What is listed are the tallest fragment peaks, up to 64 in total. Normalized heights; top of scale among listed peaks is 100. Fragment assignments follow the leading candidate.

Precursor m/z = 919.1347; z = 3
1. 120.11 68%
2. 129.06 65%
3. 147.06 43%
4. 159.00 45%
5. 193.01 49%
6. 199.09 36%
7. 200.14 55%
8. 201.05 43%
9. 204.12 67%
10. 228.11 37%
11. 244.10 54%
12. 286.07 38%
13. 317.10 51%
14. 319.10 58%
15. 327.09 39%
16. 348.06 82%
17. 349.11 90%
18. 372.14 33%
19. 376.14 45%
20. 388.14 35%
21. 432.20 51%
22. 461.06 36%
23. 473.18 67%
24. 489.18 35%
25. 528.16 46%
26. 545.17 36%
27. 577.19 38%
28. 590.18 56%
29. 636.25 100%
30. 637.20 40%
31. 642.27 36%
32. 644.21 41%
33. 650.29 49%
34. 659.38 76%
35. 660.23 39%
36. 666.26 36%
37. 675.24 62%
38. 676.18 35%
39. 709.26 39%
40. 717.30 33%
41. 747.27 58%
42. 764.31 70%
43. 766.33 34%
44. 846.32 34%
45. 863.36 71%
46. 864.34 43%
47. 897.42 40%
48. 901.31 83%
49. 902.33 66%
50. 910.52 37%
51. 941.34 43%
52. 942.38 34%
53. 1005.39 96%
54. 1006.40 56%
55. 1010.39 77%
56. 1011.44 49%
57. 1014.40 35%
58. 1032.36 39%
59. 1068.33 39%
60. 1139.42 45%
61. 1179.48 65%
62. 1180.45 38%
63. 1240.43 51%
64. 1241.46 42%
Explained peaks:
mz,ion
120.11,F immonium
129.06,y1-18
147.06,y1
193.01,a1
204.12,y2
319.10,y3
349.11,b2
432.20,y4
636.25,y6
637.20,y6 13C
659.38,b11(2+)
675.24,b5
676.18,b5 13C
709.26,b12(2+)
764.31,y7
863.36,y8
864.34,y8 13C
901.31,b7
1010.39,y9
1011.44,y9 13C
1014.40,b8
1139.42,y10
1240.43,y11
1241.46,y11 13C
Interpretation: [Carbamidomethyl]-YKPTQPEISSEVVTEFVQGFLDGK
Match confidence: about even, 55%
Alternative assignments: YK[Carbamidomethyl]PTQPEISSEVVTEFVQGFLDGK - less likely, 10%
Localization is not certain.

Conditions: The sample was sourced from Exaiptasia diaphana. Recorded for this sample: material: host tissue fraction (symbionts removed). Digestion was done with trypsin. Measured on Orbitrap Fusion Lumos (HCD). The fragment scans are low resolution (about ±0.5 m/z).